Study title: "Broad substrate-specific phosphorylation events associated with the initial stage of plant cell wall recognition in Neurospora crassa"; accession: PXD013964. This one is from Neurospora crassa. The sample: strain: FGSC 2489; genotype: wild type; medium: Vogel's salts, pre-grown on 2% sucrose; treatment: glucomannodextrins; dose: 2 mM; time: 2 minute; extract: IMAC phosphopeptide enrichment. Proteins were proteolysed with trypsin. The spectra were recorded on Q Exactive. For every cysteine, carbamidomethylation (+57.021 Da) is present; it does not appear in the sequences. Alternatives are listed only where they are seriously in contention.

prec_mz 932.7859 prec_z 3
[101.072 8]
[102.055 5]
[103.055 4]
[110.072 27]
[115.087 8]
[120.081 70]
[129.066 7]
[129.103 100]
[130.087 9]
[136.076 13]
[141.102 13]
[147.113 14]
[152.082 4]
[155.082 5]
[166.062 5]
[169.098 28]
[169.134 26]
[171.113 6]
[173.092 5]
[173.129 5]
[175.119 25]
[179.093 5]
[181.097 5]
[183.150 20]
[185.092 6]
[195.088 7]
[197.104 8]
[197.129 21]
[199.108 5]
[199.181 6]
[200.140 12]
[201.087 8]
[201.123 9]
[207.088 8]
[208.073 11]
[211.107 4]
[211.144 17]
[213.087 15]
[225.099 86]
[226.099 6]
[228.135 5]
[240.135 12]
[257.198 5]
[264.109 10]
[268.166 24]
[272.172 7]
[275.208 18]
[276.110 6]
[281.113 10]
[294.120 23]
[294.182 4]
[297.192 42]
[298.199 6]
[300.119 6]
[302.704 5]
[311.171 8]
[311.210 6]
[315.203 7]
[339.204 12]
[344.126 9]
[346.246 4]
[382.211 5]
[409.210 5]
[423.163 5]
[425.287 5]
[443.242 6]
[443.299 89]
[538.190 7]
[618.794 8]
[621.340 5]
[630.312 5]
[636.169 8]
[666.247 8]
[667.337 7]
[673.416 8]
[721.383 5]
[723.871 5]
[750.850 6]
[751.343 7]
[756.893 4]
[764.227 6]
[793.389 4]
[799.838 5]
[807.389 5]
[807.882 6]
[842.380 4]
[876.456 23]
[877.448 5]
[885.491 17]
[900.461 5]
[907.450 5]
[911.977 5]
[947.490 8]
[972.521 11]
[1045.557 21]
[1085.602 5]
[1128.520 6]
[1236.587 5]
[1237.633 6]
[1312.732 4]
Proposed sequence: SHS(ph)EDQPREPIQGGLLSPDMVPAKK
Certainty: 99%
Mods: phosphorylation on S3 | Calculated mass: 2795.3313 Da | Precursor mass error: +1.6 ppm | Intensity explained: 50% | Bond coverage: 13 of 24 | Protein: non-specific serine/threonine protein kinase (stk-31, Q7S6A6) | Residues: 614-638 | Order not fixed by the main ion series: S1-H2, S3-D5, P7-Q12, P18-D19, M20-V21
Assignments: 147.113 y1; 275.208 y2; 346.246 y3; 443.299 y4; 673.416 y6; 885.491 y8; 972.521 y9; 1085.602 y10; 1312.732 y13; 225.099 b2; 636.169 b5; 764.227 b6; 799.838 b14++; 129.103 y1-H2O; 130.087 y1-NH3; 257.198 y2-H2O; 425.287 y4-H2O; 1237.633 y23-H3PO4++; 207.088 b2-H2O; 294.120 b3-H3PO4; 423.163 b4-H3PO4; 538.190 b5-H3PO4; 666.247 b6-H3PO4; 750.850 b14-H3PO4++; 807.389 b15-H3PO4++; 907.450 b17-H3PO4++; 197.104 a2; 228.135 int GGL; 268.166 int VPA; 297.192 int PAK; 300.119 int SPD; 339.204 int PIQ; 344.126 int PDM; 101.072 imm. Q; 102.055 imm. E; 110.072 imm. H